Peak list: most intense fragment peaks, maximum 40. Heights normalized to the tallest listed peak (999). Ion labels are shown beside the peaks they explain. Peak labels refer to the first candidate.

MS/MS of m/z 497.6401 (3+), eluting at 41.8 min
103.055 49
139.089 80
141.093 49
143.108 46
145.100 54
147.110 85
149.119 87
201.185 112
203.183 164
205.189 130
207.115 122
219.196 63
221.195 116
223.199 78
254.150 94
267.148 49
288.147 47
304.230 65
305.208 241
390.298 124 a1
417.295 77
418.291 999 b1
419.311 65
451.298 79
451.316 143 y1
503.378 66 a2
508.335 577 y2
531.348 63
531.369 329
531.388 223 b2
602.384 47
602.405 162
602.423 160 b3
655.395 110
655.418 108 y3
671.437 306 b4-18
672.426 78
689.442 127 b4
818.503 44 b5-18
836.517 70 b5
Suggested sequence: [iTRAQ8plex]-ILASFFGK[iTRAQ8plex] (firm, 99%)
Mods: an iTRAQ 8-plex tag on the N-terminus and an iTRAQ 8-plex tag on K8
Molecular formula: C58[13C]14H115N15[15N]2O16
Theoretical neutral mass: 1489.9118 Da
Organism: Felis catus
Neutral mass: 1489.898 Da

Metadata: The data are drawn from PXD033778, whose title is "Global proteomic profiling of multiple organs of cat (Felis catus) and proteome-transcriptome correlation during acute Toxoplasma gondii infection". In terms of species, the sample is from Felis catus. Experimental condition: time: 7 days post-infection. Protein digestion was performed with trypsin. The measurements were made on TripleTOF 5600.